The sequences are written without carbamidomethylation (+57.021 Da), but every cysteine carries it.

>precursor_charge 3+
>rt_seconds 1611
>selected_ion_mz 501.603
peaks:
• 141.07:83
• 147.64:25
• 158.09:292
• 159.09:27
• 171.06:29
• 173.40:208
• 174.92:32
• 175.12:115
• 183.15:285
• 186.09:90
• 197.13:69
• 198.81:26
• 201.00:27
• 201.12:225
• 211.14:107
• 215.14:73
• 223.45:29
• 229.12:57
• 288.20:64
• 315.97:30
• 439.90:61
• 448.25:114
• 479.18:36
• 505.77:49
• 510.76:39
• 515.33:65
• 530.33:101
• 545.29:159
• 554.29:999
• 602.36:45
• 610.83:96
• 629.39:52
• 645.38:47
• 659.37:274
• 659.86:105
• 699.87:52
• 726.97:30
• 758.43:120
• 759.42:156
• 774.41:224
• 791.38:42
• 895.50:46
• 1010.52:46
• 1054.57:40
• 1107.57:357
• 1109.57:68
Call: NAPIPDHEVIIER
Match probability: 99%
Elemental formula: C66H107N19O21
Theoretical neutral mass: 1501.7889 Da
Backbone bonds with an ion: 9 of 12
Taxon: Ferrimicrobium acidiphilum
Neutral mass: 1501.787 Da
Specificity: one end was not made by the enzyme
Stretches of unproven order: N1-A2, I10-E12
Labelled peaks:
- 554.29: y9^2
- 1107.57: y9
- 158.09: a2
- 183.15: int. PI-CO
- 659.37: y11^2
- 201.12: int. EV-CO
- 545.29: y9-H2O^2
- 758.43: y6
- 175.12: y1
- 448.25: y7^2
- 211.14: int. PI
- 530.33: y4
- 610.83: y10^2
- 186.09: b2
- 229.12: int. EV
- 629.39: y5
- 505.77: y8^2
- 1010.52: y8
- 895.50: y7

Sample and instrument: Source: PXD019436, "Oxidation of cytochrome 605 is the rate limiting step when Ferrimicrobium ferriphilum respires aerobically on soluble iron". Source organism: Ferrimicrobium acidiphilum DSM 19497. Experimental condition: strain: DSM 19497; material: cells. The peptides result from digestion with trypsin. The measurements used Orbitrap Fusion as the mass spectrometer and HCD for fragmentation.